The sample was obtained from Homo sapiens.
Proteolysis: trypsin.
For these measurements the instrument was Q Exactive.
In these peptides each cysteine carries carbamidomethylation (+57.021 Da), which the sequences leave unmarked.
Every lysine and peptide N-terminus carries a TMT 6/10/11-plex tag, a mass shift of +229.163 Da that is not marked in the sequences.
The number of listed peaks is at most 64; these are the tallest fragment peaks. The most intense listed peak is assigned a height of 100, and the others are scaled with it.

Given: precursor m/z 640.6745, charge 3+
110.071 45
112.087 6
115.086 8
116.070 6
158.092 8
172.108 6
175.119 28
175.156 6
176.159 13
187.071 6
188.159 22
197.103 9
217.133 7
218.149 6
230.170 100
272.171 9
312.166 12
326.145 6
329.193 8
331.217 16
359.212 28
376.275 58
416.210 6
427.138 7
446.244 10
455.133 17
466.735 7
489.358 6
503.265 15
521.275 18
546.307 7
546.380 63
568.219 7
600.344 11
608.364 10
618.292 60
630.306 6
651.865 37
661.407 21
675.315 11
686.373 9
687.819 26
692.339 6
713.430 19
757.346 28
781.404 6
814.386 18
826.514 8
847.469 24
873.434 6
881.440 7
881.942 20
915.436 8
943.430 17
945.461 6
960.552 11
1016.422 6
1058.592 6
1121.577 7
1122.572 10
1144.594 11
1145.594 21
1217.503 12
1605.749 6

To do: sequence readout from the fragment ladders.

The 3+ precursor ion, m/z 640.6745, has neutral mass 1919.002 Da.

Here is the y series, read from the C-terminus and starting from water plus a proton (19.018):
y1 376.275: +357.257 = K(+229.16)
y2 489.358: +113.083 = L/I
y3 546.380: +57.022 = G
y4 661.407: +115.027 = D
y ion 847.469: +186.062 = perhaps W, or A + D, or E + G (order unknown)
y ion 960.552: +113.083 = L/I
From: last y ion; to: whole peptide (MH+); difference: 959.46 = a stretch of undetermined residues

b fragments, read from the N-terminus, starting with one proton (1.007):
b1 359.212: +358.205 = E with the terminal +229.16
b2 446.244: +87.032 = S
b3 503.265: +57.021 = G
b4 618.292: +115.027 = maybe D
b5 675.315: +57.023 = G

From b 675.315, y 960.552 and the neutral mass: 285.15 = perhaps E + R, or V + W (order unknown)

Result: ESG<gap 115.027>G<gap 285.15>L<gap 186.062>DGLK, incomplete where a mass is shown. I and L are not distinguished.

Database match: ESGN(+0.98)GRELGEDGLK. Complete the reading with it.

115.027: N(+0.98), 115.027 by calculation
285.15: RE, 285.144 by calculation
186.062: GE, 186.064 by calculation
Its calculated mass is 1919.000 Da, and the precursor gives 1919.002.

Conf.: 0.99
Assigned peaks:
| m/z | ion |
|---|---|
| 112.087 | immonium R-NH3 |
| 187.071 | int(GE) |
| 230.170 | intact tag |
| 331.217 | a1 |
| 359.212 | b1 |
| 376.275 | y1 |
| 416.210 | b6 2+ |
| 446.244 | b2 |
| 489.358 | y2 |
| 503.265 | b3 |
| 546.380 | y3 |
| 618.292 | b4 |
| 630.306 | b10 2+ |
| 651.865 | y10 2+ |
| 661.407 | y4 |
| 675.315 | b5 |
| 687.819 | b11 2+ |
| 781.404 | y13 2+ |
| 814.386 | b6-NH3 |
| 847.469 | y6 |
| 943.430 | b7-NH3 |
| 960.552 | y7 |